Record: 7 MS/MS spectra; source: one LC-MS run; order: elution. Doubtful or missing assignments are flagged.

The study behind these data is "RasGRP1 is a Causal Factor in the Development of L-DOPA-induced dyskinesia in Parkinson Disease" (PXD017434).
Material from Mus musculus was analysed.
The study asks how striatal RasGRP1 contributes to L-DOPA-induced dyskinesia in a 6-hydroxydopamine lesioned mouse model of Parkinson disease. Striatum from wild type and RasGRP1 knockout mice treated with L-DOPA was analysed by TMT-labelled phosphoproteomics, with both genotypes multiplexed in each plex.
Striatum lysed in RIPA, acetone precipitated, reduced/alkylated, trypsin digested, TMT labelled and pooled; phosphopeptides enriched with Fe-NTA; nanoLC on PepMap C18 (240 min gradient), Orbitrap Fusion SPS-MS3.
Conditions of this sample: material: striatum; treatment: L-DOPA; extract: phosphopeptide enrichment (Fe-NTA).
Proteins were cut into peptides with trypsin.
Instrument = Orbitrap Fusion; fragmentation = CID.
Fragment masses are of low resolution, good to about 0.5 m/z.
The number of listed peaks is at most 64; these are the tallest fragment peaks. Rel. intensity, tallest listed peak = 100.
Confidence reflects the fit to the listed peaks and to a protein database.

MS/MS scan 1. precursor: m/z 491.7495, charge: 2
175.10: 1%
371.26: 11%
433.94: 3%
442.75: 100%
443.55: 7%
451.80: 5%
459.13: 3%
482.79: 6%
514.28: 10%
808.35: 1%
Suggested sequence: no reliable match

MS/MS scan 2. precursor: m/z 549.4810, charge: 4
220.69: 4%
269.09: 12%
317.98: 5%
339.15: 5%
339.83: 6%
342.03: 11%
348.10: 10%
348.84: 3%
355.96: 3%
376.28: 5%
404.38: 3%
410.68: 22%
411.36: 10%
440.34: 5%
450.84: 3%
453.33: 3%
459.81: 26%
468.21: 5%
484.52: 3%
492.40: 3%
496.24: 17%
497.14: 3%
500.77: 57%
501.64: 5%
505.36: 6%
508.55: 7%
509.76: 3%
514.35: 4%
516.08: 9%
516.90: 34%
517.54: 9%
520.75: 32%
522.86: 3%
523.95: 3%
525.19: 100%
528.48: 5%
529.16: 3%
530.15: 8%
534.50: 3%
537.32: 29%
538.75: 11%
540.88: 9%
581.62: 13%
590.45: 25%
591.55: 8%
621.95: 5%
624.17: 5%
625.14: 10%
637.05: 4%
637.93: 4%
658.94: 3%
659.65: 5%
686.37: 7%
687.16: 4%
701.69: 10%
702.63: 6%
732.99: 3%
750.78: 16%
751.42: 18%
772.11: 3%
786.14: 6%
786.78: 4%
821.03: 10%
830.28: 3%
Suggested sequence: (tmt)-VSEHS(ph)S(ph)PEEEASPHQR (prob. 55%); or (tmt)-VS(ph)EHSS(ph)PEEEASPHQR (prob. 45%)
Protein match: Protein phosphatase 1 regulatory subunit 1B (Ppp1r1b, Q60829) | Location: 41-56
Fragment assignments under the best match: y4++ at 269.09; b4++ at 342.03; y6++ at 348.10; b5-H3PO4++ at 376.28; y3+ at 440.34; b6-H3PO4++ at 459.81; precursor-H3PO4++++ at 525.19; y4+ at 537.32; y10++ at 590.45; y5+ at 624.17; b9++ at 686.37; b10-H3PO4++ at 701.69; b10++ at 750.78; b12-H2O++ at 821.03

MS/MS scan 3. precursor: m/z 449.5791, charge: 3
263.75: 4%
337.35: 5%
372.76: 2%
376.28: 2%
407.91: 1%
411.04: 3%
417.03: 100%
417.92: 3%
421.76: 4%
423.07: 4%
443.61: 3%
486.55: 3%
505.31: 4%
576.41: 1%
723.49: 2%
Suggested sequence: no peptide assigned

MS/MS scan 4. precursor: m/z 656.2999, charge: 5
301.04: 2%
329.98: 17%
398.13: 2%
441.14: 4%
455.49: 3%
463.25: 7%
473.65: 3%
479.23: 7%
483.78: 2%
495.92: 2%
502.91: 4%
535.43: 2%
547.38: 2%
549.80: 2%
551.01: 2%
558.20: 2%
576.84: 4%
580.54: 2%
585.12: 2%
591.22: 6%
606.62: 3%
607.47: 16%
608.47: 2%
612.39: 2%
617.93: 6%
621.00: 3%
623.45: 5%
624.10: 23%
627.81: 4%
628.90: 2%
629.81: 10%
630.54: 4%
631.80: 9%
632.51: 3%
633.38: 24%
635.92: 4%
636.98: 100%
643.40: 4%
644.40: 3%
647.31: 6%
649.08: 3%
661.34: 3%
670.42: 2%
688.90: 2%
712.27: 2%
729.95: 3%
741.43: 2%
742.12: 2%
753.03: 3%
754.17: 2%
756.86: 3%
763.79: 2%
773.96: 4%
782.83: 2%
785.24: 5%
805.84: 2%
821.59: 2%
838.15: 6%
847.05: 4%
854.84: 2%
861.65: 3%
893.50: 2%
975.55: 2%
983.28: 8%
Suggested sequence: unidentified

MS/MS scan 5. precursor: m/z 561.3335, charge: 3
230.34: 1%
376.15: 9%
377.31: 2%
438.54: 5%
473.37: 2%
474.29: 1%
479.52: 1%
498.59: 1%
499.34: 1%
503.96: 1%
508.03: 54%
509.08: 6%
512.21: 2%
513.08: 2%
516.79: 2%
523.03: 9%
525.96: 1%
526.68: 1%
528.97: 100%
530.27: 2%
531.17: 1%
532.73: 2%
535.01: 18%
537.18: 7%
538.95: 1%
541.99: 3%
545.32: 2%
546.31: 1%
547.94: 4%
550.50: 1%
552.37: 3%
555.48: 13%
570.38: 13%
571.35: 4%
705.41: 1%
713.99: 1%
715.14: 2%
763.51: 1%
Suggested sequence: (tmt)-SGTLK(tmt)S(ph)PPK(tmt) (prob. 35%)
Fragment assignments: y1+ at 376.15; y1+ 13C at 377.31; b6-H3PO4++ at 508.03; precursor-H3PO4+++ at 528.97; y3-H2O+ at 552.37; y3+ at 570.38; y3+ 13C at 571.35

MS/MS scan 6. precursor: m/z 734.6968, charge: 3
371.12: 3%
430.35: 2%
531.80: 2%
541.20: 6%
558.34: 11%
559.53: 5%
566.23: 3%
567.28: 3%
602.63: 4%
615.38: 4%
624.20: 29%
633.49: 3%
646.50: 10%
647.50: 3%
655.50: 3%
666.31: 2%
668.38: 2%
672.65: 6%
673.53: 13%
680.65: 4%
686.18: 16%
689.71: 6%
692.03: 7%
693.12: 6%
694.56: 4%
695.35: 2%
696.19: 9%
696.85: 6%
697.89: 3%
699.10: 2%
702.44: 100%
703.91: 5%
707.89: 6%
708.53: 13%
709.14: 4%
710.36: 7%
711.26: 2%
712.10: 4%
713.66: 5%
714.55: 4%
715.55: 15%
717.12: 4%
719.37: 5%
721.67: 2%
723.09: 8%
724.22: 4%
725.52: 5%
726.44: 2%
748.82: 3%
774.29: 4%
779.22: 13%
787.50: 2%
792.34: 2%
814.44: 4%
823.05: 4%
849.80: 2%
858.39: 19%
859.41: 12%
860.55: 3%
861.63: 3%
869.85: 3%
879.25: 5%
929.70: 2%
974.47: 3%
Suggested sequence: (tmt)-SLQPPPGRS(ph)DPDLSSSPR (prob. 85%)
Modifications: a TMT 6/10/11-plex tag on the N-terminus and phosphorylation on S9 | Precursor mass error: +0.2 ppm | Bonds covered: 5 of 17 | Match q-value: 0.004 | Protein match: Serine/threonine-protein kinase BRSK1 (Brsk1, Q5RJI5) | Location: 743-760 | Stretches of unproven order: S1-L2, P5-D10, P11-D12, L13-R18
Fragment assignments: b2+ at 430.35; b3+ at 558.34; b3+ 13C at 559.53; b10-H3PO4++ at 624.20; y6+ at 646.50; y6+ 13C at 647.50; b4+ at 655.50; precursor-H3PO4+++ at 702.44; b12++ at 779.22; y8+ at 858.39; y8+ 13C at 859.41

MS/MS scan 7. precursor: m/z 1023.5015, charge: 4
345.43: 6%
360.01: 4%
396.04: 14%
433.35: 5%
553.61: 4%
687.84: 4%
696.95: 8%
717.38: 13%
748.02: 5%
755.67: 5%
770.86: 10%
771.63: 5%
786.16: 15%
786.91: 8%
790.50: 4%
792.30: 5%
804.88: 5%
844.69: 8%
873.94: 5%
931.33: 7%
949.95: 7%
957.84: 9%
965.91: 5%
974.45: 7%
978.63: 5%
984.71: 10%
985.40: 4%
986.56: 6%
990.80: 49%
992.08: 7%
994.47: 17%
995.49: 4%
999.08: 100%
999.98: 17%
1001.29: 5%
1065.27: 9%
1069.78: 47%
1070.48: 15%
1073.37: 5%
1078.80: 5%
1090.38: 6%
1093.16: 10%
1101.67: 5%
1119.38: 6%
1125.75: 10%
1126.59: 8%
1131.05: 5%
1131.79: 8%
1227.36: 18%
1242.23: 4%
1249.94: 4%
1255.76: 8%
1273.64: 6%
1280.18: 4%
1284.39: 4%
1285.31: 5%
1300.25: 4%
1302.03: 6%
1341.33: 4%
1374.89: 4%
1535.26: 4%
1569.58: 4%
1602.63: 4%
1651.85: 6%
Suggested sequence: unknown